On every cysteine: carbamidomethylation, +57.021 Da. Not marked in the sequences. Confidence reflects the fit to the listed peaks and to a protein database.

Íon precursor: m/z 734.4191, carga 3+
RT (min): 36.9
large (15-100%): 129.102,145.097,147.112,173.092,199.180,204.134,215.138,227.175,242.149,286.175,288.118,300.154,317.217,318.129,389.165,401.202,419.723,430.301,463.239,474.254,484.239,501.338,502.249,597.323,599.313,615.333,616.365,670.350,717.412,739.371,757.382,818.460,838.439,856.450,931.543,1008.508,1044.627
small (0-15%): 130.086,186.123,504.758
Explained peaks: 147.112 = y1 +K, 204.134 = y2 +G, 317.217 = y3 +I, 430.301 = y4 +I, 501.338 = y5 +A, 616.365 = y6 +D, 717.412 = y7 +T, 818.460 = y8 +T, 931.543 = y9 +L, 1044.627 = y10 +L, 173.092 = b2 +TA, 286.175 = b3 +L, 599.313 = b6 +QNA, 670.350 = b7 +A, 757.382 = b8 +S, 856.450 = b9 +V, 129.102 = y1-H2O, 130.086 = y1-NH3, 186.123 = y2-H2O, 739.371 = b8-H2O, 838.439 = b9-H2O, 145.097 = a2, 199.180 = internal-LL-CO, 215.138 = internal-TL, 227.175 = internal-LL, 242.149 = internal-LQ, 288.118 = internal-TDA, 300.154 = internal-DAI, 318.129 = internal-TTD, 389.165 = internal-TTDA, 401.202 = internal-TDAI
Top hit: TALQNAASVSTLLLTTDAIIGK (confident)
Molecular formula: C96H169N25O33
Theoretical neutral mass: 2200.2315 Da
Intensity explained: 82%
Order not fixed by the main ion series: T1-A2, Q4-A6, S10-L12

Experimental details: Species in the dataset: Candidatus Kuenenia stuttgartensis and Candidatus Brocadia sapporoensis. Conditions of this sample: material: enrichment culture biomass. The peptides come from proteins digested with trypsin. The instrument was Q Exactive, and the fragmentation method was HCD.